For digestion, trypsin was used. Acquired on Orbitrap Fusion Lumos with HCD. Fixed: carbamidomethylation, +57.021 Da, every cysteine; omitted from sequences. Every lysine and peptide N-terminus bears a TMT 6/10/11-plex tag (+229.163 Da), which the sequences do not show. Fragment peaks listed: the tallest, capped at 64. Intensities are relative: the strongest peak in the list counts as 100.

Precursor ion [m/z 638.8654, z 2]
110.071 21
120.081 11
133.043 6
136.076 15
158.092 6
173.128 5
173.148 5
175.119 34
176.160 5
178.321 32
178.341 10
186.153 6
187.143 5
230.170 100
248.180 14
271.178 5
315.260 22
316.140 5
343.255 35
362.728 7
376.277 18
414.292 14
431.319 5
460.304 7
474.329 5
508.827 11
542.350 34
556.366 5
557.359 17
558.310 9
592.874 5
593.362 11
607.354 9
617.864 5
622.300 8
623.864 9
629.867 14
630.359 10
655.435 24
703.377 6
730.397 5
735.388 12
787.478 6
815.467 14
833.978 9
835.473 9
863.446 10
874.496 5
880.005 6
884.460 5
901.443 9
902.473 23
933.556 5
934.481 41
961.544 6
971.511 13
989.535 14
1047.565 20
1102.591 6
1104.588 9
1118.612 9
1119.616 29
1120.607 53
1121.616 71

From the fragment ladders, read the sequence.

For precursor m/z 638.8654 and charge 2+: neutral mass 1275.716 Da.

Series: y; read from: C-terminus; start: water plus a proton (19.018):
y1 175.119: +156.101 = R
y(n) 622.300: +447.181 = a gap of unknown composition
y(n) 735.388: +113.088 = L/I
y(n) 863.446: +128.058 = Q
y(n) 934.481: +71.035 = A
Beyond the last y ion, up to the whole peptide (MH+): 342.24 = L/I with the terminal +229.16

Beginning at a proton (1.007), read the b ions from the N-terminus:
b1 343.255: +342.248 = L/I with the terminal +229.16
b2 414.292: +71.037 = A
b3 542.350: +128.058 = Q
b4 655.435: +113.085 = L/I
b5 815.467: +160.032 = C(+57.02)
b7 989.535: +174.068 = a gap consistent with S + S
Final b -> MH+ less water: 269.18 = a gap that could be L/I + R

The complement of y 175.119 lies 113.08 from b 989.535: L/I

Sequence with mass gaps: LAQLC(174.068 Da)LR. Each L may be isoleucine.

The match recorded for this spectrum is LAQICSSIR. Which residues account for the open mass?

174.068: SS, 174.064 by calculation
The whole peptide comes to 1275.717 Da, against 1275.716 measured.

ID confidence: near certain
Explained peaks: 133.043 -> Imm-C(cam), 158.092 -> y1-NH3+, 175.119 -> y1+, 230.170 -> cleaved tag, 271.178 -> y2-NH3+, 315.260 -> a1+, 343.255 -> b1+, 414.292 -> b2+, 542.350 -> b3+, 622.300 -> y5+, 629.867 -> p-H2O++, 630.359 -> p-NH3++, 655.435 -> b4+, 735.388 -> y6+, 815.467 -> b5+, 863.446 -> y7+, 934.481 -> y8+, 971.511 -> b7-H2O+, 989.535 -> b7+